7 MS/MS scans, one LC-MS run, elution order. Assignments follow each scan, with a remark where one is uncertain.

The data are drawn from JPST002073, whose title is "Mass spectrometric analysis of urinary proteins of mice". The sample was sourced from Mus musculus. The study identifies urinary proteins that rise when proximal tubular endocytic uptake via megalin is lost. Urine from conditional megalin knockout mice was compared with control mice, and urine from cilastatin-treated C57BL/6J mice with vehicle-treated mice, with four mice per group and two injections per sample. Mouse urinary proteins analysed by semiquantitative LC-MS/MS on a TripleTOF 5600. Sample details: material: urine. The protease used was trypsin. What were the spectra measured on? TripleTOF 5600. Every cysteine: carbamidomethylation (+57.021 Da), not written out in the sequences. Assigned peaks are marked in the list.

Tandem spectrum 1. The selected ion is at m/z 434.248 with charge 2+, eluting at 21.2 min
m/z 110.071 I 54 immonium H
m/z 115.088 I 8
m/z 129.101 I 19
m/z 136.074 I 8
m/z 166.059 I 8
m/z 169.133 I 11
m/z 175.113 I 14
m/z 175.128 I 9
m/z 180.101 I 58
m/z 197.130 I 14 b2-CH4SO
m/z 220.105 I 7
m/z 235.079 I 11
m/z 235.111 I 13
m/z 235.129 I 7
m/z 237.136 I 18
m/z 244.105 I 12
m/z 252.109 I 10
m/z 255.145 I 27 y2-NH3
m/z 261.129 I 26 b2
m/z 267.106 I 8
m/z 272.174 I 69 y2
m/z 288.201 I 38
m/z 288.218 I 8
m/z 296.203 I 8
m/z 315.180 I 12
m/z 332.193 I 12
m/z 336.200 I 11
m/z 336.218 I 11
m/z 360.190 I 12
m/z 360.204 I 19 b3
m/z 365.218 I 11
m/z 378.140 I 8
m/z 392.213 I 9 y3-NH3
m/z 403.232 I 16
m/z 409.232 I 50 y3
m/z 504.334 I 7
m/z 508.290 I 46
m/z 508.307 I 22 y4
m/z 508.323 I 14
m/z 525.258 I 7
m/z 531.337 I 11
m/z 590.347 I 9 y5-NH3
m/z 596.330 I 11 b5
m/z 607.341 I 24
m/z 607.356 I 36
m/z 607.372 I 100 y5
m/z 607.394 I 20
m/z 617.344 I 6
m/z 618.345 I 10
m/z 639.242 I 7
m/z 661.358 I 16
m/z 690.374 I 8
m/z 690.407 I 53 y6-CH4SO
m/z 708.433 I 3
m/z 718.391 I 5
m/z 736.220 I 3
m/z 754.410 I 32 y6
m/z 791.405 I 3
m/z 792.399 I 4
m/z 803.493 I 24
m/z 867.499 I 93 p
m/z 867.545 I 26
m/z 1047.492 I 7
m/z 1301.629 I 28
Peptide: LM(ox)VVHPR (high)
Mods: oxidation on M2
Theoretical neutral mass: 866.4796 Da
Source protein: Pro-epidermal growth factor (Egf, P01132)
Organism: Mus musculus
Order not shown by the fragments: P6-R7

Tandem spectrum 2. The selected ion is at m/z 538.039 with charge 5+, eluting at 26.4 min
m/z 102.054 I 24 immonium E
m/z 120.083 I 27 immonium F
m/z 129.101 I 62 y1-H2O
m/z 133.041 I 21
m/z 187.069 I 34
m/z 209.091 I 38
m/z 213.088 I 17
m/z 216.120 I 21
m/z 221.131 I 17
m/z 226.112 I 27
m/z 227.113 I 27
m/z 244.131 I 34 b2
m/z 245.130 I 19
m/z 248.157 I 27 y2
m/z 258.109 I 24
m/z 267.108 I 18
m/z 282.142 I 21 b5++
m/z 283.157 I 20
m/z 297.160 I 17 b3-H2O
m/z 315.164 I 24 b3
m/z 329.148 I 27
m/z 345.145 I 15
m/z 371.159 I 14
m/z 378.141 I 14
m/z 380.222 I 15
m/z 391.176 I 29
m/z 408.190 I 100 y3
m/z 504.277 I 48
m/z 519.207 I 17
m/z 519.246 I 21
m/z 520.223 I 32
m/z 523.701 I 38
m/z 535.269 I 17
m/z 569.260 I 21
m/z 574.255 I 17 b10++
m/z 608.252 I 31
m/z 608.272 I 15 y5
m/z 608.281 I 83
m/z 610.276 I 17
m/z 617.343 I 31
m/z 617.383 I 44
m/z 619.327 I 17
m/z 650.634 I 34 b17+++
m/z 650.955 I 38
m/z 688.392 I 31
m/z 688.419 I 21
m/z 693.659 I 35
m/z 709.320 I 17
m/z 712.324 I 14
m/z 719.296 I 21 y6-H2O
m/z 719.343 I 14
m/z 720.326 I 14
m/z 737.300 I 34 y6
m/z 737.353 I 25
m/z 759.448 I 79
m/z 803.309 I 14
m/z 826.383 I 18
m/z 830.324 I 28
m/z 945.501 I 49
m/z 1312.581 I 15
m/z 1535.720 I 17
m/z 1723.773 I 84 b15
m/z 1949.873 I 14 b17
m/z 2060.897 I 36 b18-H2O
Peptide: DKATFGCHETYKLDGPEEAECTK (fairly high)
Mods: only the fixed ones
Theoretical neutral mass: 2685.1687 Da
Order not shown by the fragments: D1-K2, T4-F5, G6-T10, Y11-G15, P16-E17, A19-E20, T22-K23

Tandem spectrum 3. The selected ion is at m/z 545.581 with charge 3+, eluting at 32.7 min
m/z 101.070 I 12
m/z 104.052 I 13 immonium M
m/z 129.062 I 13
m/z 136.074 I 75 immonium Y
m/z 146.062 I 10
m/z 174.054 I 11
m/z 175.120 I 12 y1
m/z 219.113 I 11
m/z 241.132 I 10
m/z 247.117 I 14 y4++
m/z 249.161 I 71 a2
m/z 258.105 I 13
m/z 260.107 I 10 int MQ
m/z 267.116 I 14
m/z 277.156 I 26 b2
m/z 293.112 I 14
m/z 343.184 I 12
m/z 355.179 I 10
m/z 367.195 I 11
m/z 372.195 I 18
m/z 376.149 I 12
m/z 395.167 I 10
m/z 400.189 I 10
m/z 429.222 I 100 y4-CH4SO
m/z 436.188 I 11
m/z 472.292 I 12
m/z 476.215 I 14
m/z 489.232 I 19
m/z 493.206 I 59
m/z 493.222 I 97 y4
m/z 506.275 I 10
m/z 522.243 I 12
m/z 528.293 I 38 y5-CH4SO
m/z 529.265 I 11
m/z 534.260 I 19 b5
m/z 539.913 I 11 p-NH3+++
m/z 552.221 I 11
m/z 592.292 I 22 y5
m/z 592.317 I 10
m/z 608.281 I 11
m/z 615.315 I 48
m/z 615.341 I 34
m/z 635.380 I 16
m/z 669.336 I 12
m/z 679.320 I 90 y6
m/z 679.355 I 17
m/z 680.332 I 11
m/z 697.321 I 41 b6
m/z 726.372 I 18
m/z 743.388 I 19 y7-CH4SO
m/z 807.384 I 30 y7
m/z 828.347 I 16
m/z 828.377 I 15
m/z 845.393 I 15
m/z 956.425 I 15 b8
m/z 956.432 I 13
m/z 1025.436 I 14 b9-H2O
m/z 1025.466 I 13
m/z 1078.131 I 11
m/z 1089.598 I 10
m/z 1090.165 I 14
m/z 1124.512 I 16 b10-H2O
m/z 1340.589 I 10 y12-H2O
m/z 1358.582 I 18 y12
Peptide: YLGAEYMQSVGNM(ox)R (high)
Mods: oxidation on M13
Theoretical neutral mass: 1633.7229 Da
Source protein: Serotransferrin (Tf, Q921I1)
Organism: Mus musculus
Order not shown by the fragments: Y1-L2, G3-E5, G11-M13

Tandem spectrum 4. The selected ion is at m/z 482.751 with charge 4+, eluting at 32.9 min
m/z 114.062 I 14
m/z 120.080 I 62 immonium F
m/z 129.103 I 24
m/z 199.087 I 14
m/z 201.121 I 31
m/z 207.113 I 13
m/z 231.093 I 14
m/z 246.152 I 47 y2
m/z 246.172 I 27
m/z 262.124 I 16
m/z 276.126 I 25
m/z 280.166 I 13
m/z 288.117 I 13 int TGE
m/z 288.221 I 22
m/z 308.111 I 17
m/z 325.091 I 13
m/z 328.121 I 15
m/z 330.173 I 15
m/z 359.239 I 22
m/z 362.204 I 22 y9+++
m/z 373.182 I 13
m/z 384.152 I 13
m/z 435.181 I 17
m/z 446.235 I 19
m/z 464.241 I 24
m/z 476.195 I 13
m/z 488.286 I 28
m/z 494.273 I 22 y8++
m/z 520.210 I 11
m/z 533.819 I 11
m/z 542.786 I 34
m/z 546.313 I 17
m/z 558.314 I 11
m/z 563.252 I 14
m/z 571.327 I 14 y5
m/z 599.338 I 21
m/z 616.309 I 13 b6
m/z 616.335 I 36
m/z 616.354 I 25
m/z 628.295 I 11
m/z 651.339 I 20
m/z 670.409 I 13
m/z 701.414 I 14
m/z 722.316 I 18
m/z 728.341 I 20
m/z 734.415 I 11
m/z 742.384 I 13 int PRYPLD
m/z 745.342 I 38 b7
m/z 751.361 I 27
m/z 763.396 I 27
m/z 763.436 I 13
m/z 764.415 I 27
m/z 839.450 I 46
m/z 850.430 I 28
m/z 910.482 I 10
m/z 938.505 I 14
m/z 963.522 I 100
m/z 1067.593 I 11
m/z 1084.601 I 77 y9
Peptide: FNPVTGEVPPRYPLDAR (fairly high)
Mods: none
Theoretical neutral mass: 1926.9952 Da
Order not shown by the fragments: F1-G6, P10-Y12, P13-D15, A16-R17

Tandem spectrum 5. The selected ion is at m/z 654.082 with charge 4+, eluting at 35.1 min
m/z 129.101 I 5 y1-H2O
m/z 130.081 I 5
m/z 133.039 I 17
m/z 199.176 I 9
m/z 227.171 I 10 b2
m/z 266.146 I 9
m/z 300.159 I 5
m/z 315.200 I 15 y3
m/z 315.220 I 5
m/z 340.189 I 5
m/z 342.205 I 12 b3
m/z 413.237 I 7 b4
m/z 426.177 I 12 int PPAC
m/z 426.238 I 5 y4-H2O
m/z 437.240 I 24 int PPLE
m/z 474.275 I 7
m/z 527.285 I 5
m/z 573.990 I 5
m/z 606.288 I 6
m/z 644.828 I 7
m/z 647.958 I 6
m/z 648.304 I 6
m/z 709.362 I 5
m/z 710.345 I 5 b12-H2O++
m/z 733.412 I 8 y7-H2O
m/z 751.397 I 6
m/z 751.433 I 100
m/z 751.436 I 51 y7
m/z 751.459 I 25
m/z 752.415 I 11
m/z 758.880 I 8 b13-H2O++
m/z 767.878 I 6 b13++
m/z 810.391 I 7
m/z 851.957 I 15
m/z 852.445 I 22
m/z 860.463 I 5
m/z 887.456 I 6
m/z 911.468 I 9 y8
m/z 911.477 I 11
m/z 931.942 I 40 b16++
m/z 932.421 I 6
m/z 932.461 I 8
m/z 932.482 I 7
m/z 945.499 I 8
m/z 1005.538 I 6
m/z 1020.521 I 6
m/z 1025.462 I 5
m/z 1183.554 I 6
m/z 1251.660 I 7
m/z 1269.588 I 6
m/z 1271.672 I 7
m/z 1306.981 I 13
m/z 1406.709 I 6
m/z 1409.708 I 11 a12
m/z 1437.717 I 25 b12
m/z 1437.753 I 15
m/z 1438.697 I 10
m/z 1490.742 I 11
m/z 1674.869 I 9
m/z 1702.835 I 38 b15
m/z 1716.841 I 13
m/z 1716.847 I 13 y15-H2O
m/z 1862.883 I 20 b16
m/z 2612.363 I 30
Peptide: LIDALESHRDTWPPACPPLEPAK (fairly high)
Mods: only the fixed ones
Theoretical neutral mass: 2612.3057 Da
Source protein: Sulfhydryl oxidase 1 (Qsox1, Q8BND5)
Organism: Mus musculus
Order not shown by the fragments: L5-W12, P14-A15, P17-E20, P21-K23

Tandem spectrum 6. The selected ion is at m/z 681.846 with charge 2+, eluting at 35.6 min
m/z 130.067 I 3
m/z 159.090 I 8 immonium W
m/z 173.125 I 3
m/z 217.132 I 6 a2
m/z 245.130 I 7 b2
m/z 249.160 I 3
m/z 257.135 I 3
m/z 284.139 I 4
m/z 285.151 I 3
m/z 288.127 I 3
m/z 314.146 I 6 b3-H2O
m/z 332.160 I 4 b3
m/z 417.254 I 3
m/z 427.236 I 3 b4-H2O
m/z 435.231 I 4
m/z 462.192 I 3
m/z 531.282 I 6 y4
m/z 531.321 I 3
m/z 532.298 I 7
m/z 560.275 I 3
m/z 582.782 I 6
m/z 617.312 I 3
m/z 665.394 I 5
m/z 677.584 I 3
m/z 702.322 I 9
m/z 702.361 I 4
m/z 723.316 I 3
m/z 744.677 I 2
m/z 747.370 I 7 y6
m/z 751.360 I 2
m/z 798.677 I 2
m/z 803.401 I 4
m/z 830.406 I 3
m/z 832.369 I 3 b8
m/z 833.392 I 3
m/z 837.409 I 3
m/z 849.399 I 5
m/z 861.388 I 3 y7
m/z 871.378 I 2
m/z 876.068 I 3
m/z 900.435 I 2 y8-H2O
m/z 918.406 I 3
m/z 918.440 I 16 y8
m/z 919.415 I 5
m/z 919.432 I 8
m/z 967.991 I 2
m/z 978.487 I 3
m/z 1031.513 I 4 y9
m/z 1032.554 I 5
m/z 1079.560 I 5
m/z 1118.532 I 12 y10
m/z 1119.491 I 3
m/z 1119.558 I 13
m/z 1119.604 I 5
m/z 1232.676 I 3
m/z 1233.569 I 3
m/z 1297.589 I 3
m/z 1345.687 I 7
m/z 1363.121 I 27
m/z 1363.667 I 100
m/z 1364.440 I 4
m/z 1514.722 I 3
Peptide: MLSLGNSEPWTK (medium)

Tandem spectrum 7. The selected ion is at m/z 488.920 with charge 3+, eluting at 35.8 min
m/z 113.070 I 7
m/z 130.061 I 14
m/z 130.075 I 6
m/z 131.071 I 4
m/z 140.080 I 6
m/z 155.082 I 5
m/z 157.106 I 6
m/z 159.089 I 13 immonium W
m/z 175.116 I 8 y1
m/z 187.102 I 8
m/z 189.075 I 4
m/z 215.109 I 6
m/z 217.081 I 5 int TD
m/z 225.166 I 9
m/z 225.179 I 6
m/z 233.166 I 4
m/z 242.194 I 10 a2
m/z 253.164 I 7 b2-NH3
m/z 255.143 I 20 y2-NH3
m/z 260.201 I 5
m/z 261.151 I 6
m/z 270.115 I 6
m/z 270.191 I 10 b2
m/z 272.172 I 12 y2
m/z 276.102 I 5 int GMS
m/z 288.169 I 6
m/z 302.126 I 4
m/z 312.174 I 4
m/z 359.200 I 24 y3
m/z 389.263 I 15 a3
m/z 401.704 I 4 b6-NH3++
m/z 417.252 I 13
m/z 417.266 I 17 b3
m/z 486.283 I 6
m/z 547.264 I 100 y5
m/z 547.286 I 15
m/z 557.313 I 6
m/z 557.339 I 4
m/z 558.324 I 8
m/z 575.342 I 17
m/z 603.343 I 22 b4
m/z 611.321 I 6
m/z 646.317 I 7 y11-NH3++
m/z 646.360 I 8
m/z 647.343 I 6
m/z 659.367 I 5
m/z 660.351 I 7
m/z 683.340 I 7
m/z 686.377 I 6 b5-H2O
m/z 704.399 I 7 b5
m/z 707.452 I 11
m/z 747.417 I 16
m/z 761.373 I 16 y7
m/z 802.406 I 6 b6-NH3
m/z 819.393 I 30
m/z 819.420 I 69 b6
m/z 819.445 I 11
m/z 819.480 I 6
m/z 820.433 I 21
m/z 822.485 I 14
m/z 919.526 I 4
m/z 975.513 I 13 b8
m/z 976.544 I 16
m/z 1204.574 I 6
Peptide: RLFWTDVGMSPR (high)
Mods: none
Theoretical neutral mass: 1463.7344 Da
Source protein: Pro-epidermal growth factor (Egf, P01132)
Organism: Mus musculus
Order not shown by the fragments: R1-L2